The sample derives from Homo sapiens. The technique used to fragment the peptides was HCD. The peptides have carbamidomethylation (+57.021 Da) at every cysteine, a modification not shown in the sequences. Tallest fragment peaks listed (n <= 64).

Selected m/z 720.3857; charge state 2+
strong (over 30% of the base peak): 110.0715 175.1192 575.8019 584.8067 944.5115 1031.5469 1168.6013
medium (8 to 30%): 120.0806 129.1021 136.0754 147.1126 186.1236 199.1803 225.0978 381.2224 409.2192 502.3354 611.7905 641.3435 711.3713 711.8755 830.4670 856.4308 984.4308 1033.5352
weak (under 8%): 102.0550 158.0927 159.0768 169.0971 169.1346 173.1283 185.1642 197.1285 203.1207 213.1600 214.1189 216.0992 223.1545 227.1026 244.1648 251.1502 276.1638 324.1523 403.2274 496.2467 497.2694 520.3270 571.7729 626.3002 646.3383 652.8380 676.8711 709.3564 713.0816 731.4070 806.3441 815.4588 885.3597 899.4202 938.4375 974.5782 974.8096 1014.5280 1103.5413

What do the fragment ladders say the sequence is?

A neutral mass of 1438.757 Da follows from the precursor at m/z 720.3857 with charge 2+.

y-ion ladder, read starting at the C-terminus, from H2O plus a proton (19.018):
y1 175.1192: +156.1014 = R
y2 276.1638: +101.0446 = T
y4 502.3354: +226.1716 = a gap consistent with L/I + L/I
y6 731.4070: +229.0716 = a gap consistent with D + N
y7 830.4670: +99.0600 = V
y8 944.5115: +114.0445 = N
y9 1031.5469: +87.0354 = S
y10 1168.6013: +137.0544 = H
Interval from the last y ion to the full peptide (MH+): 271.16 = residues not identified by this step

b ladder (N-terminus first), start = proton (1.007):
b2 159.0768: +158.0695 = a gap consistent with A + S, or G + T
b4 409.2192: +250.1424 = a gap consistent with H + L/I
b5 496.2467: +87.0275 = S
b7 709.3564: +213.1097 = a gap consistent with G + R, or N + V
b9 938.4375: +229.0811 = a gap consistent with D + N

Joining the ladders at b 159.0768 and y 1168.6013: 113.09 = L/I

Result: [158.0695]LHSNV[229.0811][226.1716]TR, incomplete where a mass is shown. Leu and Ile weigh the same, so both are written L.

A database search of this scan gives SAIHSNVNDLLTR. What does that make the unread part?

SA accounts for the 158.0695 gap (calc. 158.069).
ND accounts for the 229.0811 gap (calc. 229.070).
LL accounts for the 226.1716 gap (calc. 226.168).
The whole peptide comes to 1438.753 Da, against 1438.757 measured.

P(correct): 99%
Peak identities:
ion	m/z
imm. H	110.07
y9	1031.55
y10(2+)	584.81
y1	175.12
y10-H2O(2+)	575.80
y10	1168.60
y8	944.51
y4	502.34
prec-NH3(2+)	711.88
b4	409.22
internal HS	225.10
internal NV-CO	186.12
prec-H2O(2+)	711.37
a4	381.22
y7	830.47
y11(2+)	641.34
internal IH	251.15
internal NV	214.12
y6	731.41
y9-NH3	1014.53
a3	244.16
b5	496.25
internal IH-CO	223.15
b2	159.08
b7	709.36
y12(2+)	676.87
b9	938.44
y2	276.16
y1-NH3	158.09